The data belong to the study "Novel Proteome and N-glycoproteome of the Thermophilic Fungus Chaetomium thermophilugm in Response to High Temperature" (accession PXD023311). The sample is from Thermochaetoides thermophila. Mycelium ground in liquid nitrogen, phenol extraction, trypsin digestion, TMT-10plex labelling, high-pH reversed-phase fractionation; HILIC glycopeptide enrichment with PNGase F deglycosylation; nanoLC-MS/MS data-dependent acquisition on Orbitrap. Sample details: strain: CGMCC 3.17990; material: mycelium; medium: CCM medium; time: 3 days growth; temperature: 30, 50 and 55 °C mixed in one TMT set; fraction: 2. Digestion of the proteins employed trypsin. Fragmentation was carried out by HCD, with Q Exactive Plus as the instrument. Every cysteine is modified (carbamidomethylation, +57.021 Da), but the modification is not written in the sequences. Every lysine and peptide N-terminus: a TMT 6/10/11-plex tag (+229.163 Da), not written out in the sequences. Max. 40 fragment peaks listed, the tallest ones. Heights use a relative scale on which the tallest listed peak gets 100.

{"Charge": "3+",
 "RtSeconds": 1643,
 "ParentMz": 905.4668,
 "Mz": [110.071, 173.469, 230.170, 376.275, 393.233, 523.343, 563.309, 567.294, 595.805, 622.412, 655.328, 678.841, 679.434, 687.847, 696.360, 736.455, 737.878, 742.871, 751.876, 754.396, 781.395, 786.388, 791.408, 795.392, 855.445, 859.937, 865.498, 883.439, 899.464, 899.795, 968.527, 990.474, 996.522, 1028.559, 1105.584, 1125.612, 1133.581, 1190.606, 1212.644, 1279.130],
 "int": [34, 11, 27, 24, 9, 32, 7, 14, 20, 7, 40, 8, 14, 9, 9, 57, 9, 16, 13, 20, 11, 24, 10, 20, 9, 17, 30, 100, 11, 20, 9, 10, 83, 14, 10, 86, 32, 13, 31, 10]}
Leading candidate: YFDVEIHGPSQSPYEGGVFK
Confidence: 0.99
Molecular formula: C121[13C]8H186N26[15N]2O36 | Theoretical neutral mass: 2713.3794 Da | Bond coverage: 17 of 19 | Protein match: E2 ubiquitin-conjugating enzyme (CTHT_0013270, G0S1E1)
Peak identities:
110.071: imm H
230.170: whole tag
376.275: y1
393.233: b1
523.343: y2
563.309: y8^2
567.294: b7^2
595.805: b8^2
622.412: y3
655.328: b3
678.841: b10-H2O^2
679.434: y4
687.847: b10^2
736.455: y5
742.871: b11-H2O^2
751.876: b11^2
754.396: b4
786.388: b12-H2O^2
791.408: y13^2
795.392: b12^2
855.445: a5
859.937: y14^2
865.498: y6
883.439: b5
899.464: precursor-H2O^3
899.795: precursor-NH3^3
968.527: a6
996.522: b6
1028.559: y7
1105.584: a7
1125.612: y8
1133.581: b7
1190.606: b8
1212.644: y9